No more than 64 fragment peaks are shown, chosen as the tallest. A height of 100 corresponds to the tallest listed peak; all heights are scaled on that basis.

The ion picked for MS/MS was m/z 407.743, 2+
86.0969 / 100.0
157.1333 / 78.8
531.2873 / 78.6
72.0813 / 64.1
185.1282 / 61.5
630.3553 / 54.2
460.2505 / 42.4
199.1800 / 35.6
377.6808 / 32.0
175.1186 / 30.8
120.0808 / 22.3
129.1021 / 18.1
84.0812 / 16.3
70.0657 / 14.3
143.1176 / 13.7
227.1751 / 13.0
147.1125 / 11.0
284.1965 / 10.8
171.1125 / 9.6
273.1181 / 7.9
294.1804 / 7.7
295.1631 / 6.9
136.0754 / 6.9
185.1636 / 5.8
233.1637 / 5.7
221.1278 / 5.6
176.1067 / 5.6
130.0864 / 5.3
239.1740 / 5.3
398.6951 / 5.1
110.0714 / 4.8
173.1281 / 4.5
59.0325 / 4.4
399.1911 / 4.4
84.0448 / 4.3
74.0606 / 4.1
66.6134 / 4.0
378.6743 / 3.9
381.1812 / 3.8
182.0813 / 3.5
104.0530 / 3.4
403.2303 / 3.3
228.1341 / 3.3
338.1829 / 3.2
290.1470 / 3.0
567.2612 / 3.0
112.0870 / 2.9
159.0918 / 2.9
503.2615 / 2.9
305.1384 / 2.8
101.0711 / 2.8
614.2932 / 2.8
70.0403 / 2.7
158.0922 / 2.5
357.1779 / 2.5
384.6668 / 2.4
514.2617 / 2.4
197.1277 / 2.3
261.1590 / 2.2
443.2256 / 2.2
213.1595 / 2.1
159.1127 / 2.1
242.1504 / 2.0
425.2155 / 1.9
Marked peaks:
  147.1125 y(1)
  403.2303 y(3)
  531.2873 y(4)
  630.3553 y(5)
  185.1282 b(2)
  284.1965 b(3)
  129.1021 y(1)-H2O
  130.0864 y(1)-NH3
  514.2617 y(4)-NH3
  157.1333 a(2)
  185.1636 int LV-CO
  213.1595 int LV
  228.1341 int VQ
  72.0813 immonium V
  84.0448 immonium Q-NH3
  84.0812 immonium K-NH3
  86.0969 immonium L/I
  101.0711 immonium Q
Best candidate: ALVQQQK
Est. probability: 0.35

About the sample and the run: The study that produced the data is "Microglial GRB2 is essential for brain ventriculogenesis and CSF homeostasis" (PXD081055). Source species: Mus musculus. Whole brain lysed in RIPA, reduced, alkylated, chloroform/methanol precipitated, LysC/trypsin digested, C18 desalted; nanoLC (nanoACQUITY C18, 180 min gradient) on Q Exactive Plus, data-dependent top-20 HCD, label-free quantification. Recorded for this sample: material: whole brain; genotype: wild type (Grb2 fl/fl control). Digestion protease: trypsin. Instrument: Q Exactive Plus, HCD.